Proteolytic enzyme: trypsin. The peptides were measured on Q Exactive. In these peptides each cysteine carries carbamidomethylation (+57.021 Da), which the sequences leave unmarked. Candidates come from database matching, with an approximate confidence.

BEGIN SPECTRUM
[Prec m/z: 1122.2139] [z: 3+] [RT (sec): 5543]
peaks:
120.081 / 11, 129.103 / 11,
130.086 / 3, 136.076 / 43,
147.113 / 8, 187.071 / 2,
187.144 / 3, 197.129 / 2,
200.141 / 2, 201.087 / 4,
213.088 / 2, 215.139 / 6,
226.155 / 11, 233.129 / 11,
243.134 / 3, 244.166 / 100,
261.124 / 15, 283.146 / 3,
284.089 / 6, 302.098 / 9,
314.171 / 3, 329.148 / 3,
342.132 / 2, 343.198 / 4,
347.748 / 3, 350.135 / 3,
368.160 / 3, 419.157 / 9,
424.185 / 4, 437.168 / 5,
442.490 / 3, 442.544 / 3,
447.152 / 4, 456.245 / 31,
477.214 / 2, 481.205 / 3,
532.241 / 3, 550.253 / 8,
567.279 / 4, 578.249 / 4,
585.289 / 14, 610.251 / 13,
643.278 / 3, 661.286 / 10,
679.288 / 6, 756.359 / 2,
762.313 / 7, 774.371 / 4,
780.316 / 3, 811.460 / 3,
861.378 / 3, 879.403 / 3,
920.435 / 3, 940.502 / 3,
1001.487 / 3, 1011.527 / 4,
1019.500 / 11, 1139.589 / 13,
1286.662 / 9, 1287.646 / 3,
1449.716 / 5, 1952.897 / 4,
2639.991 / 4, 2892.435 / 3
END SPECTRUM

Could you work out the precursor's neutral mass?
The m/z less the proton mass (1.00728), all multiplied by 3, is 3363.620 Da.

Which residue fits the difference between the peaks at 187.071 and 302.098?
Delta = 115.027; match: aspartate (D) (residue mass 115.027).

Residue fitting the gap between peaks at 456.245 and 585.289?
Subtraction gives 129.044, which matches the residue mass of glutamate (E) (129.043).

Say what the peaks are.
147.113	y1
244.166	y2
456.245	y4
585.289	y5
811.460	y7
940.502	y8
1011.527	y9
1139.589	y11
1286.662	y12
1449.716	y13
187.071	b2
302.098	b3
578.249	b5
679.288	b6
920.435	b8
1019.500	b9
129.103	y1-H2O
130.086	y1-NH3
226.155	y2-H2O
567.279	y5-H2O
284.089	b3-H2O
447.152	b4-H2O
661.286	b6-H2O
774.371	b7-H2O
1001.487	b9-H2O
550.253	a5
187.144	int IT-CO
197.129	int VP
201.087	int AE
213.088	int PD
215.139	int IT
233.129	int PY-CO
243.134	int EL
261.124	int PY
314.171	int AEL
329.148	int GAAE
342.132	int EPD
343.198	int TLQ
350.135	int YGE
368.160	int YFG
424.185	int PYY
437.168	int YGES
481.205	int PYYG
610.251	int PYYGE
120.081	imm(F)
136.076	imm(Y)

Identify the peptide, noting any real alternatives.
EGDYITLQVPYYGESTVYFGAAELIEPDPK
Match probability: 0.99